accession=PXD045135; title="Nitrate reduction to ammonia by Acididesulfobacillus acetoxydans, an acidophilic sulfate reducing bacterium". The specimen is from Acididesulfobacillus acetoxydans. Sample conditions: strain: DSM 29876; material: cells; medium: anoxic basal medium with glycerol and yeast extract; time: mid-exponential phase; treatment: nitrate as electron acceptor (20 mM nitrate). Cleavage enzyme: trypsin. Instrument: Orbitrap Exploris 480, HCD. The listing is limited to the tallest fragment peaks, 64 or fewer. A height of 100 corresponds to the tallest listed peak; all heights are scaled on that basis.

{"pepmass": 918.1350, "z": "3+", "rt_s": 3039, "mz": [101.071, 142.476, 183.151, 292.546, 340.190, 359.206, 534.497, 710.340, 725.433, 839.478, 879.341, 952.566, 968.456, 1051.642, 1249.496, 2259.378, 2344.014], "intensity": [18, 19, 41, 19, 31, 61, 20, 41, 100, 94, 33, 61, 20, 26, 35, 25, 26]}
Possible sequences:
1. QEDMPFMPDGTPIEIVLNPLGVPSR (0.90)
Modified residues: none | Calculated monoisotopic mass: 2751.3612 Da | Bond coverage: 7 of 24 | Order not shown by the fragments: Q1-M7, P8-T11, P12-I15, P19-V22, P23-R25
Explained peaks: 101.07 [a1] | 340.19 [internal PIE] | 359.21 [y3] | 725.43 [y7] | 839.48 [y8] | 879.34 [b7] | 952.57 [y9] | 1051.64 [y10] | 1249.50 [b11]